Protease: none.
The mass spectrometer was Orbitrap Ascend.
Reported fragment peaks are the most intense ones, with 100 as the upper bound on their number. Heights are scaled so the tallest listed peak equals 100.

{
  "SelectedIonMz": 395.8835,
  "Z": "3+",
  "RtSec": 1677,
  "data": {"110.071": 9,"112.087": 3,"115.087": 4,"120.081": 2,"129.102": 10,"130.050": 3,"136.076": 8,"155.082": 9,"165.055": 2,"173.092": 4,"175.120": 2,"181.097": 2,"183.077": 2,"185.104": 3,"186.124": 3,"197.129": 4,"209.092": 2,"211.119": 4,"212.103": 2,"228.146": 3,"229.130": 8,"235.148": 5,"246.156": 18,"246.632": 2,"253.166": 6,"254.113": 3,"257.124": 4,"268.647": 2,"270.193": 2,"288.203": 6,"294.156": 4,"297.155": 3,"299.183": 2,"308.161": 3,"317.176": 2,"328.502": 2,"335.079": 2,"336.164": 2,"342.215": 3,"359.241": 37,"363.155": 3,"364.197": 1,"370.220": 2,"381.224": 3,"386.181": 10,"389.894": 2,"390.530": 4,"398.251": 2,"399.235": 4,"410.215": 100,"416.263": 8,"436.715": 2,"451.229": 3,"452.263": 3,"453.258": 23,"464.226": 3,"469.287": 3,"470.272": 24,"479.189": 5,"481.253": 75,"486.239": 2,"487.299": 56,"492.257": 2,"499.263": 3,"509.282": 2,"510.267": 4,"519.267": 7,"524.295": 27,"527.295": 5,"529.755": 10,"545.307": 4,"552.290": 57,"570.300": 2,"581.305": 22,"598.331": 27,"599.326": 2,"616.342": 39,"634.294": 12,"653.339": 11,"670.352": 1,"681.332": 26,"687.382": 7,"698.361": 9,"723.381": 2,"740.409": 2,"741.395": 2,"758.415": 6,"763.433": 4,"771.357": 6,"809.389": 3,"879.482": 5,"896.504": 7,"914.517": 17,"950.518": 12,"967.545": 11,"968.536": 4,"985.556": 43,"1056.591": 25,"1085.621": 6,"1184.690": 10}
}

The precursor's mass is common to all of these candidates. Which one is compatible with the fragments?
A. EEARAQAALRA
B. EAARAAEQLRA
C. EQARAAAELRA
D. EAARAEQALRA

B, namely EAARAAEQLRA.

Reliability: 99%
Fragment matches:
112.087 → immonium R-NH3
173.092 → a2
183.077 → b2-H2O
228.146 → y2-H2O
229.130 → y2-NH3
246.156 → y2
254.113 → b3-H2O
270.193 → int LR
299.183 → int AAR
342.215 → y3-NH3
359.241 → y3
370.220 → int AARA
398.251 → int QLR
410.215 → b4-H2O
469.287 → y4-H2O
470.272 → y4-NH3
481.253 → b5-H2O
487.299 → y4
499.263 → b5
527.295 → int EQLR
552.290 → b6-H2O
570.300 → b6
598.331 → y5-H2O
616.342 → y5
670.352 → y6-NH3
681.332 → b7-H2O
687.382 → y6
740.409 → y7-H2O
741.395 → y7-NH3
758.415 → y7
809.389 → b8-H2O
896.504 → y8-H2O
914.517 → y8
967.545 → y9-H2O
968.536 → y9-NH3
985.556 → y9
1056.591 → y10